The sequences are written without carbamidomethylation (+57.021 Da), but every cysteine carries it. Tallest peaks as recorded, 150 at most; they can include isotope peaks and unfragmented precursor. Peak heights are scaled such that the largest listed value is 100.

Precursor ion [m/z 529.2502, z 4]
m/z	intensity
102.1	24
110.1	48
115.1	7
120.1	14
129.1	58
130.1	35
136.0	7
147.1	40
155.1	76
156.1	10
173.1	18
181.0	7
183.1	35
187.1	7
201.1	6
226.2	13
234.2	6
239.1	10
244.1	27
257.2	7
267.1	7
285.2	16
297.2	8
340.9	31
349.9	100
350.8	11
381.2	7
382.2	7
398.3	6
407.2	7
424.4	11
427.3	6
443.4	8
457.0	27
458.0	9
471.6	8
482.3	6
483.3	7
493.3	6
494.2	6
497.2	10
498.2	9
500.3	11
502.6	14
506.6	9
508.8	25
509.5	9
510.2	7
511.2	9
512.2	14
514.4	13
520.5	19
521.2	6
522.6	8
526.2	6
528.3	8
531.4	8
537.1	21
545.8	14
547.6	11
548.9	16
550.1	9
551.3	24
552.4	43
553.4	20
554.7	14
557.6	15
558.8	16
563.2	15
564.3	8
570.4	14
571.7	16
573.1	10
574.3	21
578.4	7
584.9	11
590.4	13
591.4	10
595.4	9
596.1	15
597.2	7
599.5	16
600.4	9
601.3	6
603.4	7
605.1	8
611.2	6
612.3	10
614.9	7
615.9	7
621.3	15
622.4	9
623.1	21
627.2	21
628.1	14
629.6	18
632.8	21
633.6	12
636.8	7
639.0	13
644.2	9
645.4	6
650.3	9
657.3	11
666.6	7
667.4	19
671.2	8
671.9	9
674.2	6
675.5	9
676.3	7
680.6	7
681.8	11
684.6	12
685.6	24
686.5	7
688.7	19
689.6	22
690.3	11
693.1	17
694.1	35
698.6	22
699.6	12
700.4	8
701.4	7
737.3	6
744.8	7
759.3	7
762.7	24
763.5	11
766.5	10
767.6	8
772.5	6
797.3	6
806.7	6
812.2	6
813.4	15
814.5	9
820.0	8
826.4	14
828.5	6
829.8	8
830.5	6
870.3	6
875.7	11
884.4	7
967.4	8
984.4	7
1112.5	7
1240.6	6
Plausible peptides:
1. EAENFHEDDDVDVRPAKK, 99%
Modified residues: none
Organism: Mus musculus
Precursor neutral mass: 2112.972 Da
Stretches of unproven order: E1-A2, E3-F5, D10-V11, P15-K17
Fragment matches: 147.1 = y1 | 443.4 = y4 | 599.5 = y5 | 698.6 = y6 | 349.9 = y6 2+ | 813.4 = y7 | 514.4 = y9 2+ | 571.7 = y10 2+ | 629.6 = y11 2+ | 694.1 = y12 2+ | 762.7 = y13 2+ | 201.1 = b2 | 129.1 = y1-H2O | 257.2 = y2-H2O | 183.1 = b2-H2O | 574.3 = b5-NH3 | 102.1 = a1 | 173.1 = a2 | 110.1 = imm H | 120.1 = imm F | 699.6 = y6 M+1 | 814.5 = y7 M+1

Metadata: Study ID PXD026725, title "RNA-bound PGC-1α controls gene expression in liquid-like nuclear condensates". This sample is of Mus musculus origin. Protein cleavage by trypsin. The fragment scans are low resolution (about ±0.5 m/z).